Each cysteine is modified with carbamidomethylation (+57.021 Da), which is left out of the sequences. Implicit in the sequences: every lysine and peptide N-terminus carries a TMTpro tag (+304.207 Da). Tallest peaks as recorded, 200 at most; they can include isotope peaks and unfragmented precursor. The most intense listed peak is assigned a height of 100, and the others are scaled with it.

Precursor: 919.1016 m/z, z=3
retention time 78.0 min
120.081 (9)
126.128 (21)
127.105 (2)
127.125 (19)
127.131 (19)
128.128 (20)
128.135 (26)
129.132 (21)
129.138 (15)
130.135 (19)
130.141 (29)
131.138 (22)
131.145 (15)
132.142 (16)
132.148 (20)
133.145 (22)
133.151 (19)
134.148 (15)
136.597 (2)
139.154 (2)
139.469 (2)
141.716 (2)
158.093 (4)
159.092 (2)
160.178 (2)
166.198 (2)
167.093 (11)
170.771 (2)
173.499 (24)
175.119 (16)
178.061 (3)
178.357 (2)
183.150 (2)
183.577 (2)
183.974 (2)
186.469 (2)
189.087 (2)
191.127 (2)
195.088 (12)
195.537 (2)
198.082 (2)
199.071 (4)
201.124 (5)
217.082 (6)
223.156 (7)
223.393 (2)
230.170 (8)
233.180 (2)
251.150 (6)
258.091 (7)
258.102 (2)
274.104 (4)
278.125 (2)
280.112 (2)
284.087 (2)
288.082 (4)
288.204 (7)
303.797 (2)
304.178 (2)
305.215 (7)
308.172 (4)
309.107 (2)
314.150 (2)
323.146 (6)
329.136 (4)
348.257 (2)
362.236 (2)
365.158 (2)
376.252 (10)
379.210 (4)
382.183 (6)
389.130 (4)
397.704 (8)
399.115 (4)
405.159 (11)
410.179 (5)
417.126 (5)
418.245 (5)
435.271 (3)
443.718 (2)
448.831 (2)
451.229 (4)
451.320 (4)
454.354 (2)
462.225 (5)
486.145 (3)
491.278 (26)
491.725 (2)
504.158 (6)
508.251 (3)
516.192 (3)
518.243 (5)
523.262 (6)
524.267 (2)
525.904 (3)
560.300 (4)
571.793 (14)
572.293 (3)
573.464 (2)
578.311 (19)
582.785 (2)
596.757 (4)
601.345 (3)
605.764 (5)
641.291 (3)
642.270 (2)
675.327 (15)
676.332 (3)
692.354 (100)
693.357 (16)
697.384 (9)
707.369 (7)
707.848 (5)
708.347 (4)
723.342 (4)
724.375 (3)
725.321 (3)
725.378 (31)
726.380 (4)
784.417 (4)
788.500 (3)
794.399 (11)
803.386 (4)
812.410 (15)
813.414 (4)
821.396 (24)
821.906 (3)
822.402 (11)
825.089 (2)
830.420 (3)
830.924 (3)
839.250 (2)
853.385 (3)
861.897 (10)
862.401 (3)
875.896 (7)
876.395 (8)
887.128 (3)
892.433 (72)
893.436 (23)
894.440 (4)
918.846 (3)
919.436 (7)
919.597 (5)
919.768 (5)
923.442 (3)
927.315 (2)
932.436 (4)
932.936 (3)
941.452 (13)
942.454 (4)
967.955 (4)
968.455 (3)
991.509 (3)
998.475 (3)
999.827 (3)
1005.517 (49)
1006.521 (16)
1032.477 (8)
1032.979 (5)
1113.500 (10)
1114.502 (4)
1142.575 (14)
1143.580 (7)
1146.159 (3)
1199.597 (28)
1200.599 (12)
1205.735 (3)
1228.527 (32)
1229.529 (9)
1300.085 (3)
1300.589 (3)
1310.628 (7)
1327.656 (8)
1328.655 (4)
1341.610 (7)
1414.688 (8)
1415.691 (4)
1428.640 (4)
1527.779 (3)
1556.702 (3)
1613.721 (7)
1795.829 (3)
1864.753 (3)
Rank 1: ADSFSEGDDLSQGHLAEPCFLR
Assignment confidence: confident
Modified residues: only the fixed ones
Monoisotopic mass: 2754.2880 Da
Precursor mass error: -1.8 ppm
Intensity explained: 82%
Cleavages seen: 20 of 21
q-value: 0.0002
From protein: Brain-enriched guanylate kinase-associated protein (Begain, O88881)
Residues: 492-513
Organism: Rattus norvegicus
Precursor neutral mass: 2754.283 Da
Annotated peaks:
Imm-F 120.081
reporter 126.128
reporter 127.125
reporter 127.131
reporter 128.128
reporter 128.135
reporter 129.132
reporter 129.138
reporter 130.135
reporter 130.141
reporter 131.138
reporter 131.145
reporter 132.142
reporter 132.148
reporter 133.145
reporter 133.151
reporter 134.148
y1-NH3 158.093
internal GH-CO 167.093
y1 175.119
internal SE-CO 189.087
internal GH 195.088
internal SE-H2O 199.071
internal LS 201.124
internal SE 217.082
internal HL-CO 223.156
internal HL 251.150
internal PC 258.091
internal SEG 274.104
internal GDD 288.082
y2 288.204
tag ion 305.215
internal GHL 308.172
internal QGH 323.146
a1 348.257
b1 376.252
internal GHLA 379.210
internal SEGD 389.130
internal PCF 405.159
internal SQGH 410.179
internal EGDD 417.126
y3-NH3 418.245
y3 435.271
internal HLAE 451.229
b2 491.278
internal PCFL 518.243
b3-H2O 560.300
y9++ 571.793
y9++ 13C 572.293
b3 578.311
y5-NH3 675.327
y5-NH3 13C 676.332
y5 692.354
y5 13C 693.357
a4 697.384
b4-H2O 707.369
y12++ 707.848
y12++ 13C 708.347
b4 725.378
b4 13C 726.380
a5 784.417
b5-H2O 794.399
y6-H2O 803.386
b5 812.410
b5 13C 813.414
y6 821.396
y6 13C 822.402
b14++ 875.896
b14++ 13C 876.395
y7 892.433
y7 13C 893.436
y7 13C2 894.440
b6-H2O 923.442
b15++ 932.436
b15++ 13C 932.936
b6 941.452
b6 13C 942.454
b16++ 967.955
b16++ 13C 968.455
b7 998.475
y8 1005.517
y8 13C 1006.521
b17++ 1032.477
b17++ 13C 1032.979
b8 1113.500
b8 13C 1114.502
y9 1142.575
y9 13C 1143.580
y10 1199.597
y10 13C 1200.599
b9 1228.527
b9 13C 1229.529
y11-NH3 1310.628
y11 1327.656
y11 13C 1328.655
b10 1341.610
y12 1414.688
y12 13C 1415.691
b11 1428.640
y13 1527.779
b12 1556.702
b13 1613.721

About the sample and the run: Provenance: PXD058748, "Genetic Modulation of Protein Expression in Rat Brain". Organism of origin: Rattus norvegicus. Protein digestion was performed with trypsin. The mass spectrometer used was Orbitrap Fusion, with HCD as the fragmentation method.